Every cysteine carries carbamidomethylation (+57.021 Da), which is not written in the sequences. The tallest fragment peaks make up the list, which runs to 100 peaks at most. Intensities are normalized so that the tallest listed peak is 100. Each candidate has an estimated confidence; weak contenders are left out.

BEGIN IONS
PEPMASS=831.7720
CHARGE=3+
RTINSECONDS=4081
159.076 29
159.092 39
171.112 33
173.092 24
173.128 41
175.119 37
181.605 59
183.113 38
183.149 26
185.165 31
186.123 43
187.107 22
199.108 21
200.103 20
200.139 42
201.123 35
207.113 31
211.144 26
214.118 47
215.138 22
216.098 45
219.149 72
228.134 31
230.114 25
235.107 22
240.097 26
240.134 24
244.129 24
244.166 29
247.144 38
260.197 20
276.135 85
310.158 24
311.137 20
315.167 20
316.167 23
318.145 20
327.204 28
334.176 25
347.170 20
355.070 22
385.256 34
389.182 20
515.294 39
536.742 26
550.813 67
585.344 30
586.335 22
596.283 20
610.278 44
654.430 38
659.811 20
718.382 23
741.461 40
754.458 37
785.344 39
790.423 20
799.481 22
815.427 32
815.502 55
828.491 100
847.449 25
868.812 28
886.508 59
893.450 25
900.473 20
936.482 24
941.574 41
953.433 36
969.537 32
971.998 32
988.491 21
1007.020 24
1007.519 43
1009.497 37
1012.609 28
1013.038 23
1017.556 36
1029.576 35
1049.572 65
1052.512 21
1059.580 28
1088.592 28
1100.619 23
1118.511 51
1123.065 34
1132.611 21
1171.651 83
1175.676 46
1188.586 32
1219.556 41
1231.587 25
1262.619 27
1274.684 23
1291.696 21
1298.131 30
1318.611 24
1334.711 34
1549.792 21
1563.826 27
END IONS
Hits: {"VSNNHVSGYNFVYAISSGVLPLR": 0.99}
Formula: C113H173N31O33 | Theoretical neutral mass: 2492.2812 Da | Matched intensity: 17% | Source protein: DDB1- and CUL4-associated factor 10 homolog (CG1523, Q9VAT2) | Observed mass: 2492.294 Da
Matched peaks: y1 = 175.119; b2 = 187.107; y3 = 385.256; b8-H2O++ = 389.182; b10++ = 536.742; b11++ = 610.278; y6 = 654.430; b12++ = 659.811; y7 = 741.461; y8 = 828.491; y9 = 941.574; y10 = 1012.609; y11 = 1175.676; b11 = 1219.556; b12 = 1318.611
Likely interfering peptide: RPETADDVSFIATAQKSAELFYSTINARPK/4 at m/z 832.43, with y2 = 244.166; y5 = 585.344; b7 = 785.344; y7 = 799.481; y8 = 886.508; y9 = 1049.572; b10 = 1118.511; b11 = 1231.587

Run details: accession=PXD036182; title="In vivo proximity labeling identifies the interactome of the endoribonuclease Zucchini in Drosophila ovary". The sample originates from Drosophila melanogaster. The sample: material: ovary; genotype: transgenic Zucchini-TurboID; treatment: bait: Zucchini-TurboID; extract: streptavidin-enriched biotinylated peptides. Protein cleavage by trypsin. Spectra were recorded on Orbitrap Eclipse using HCD fragmentation.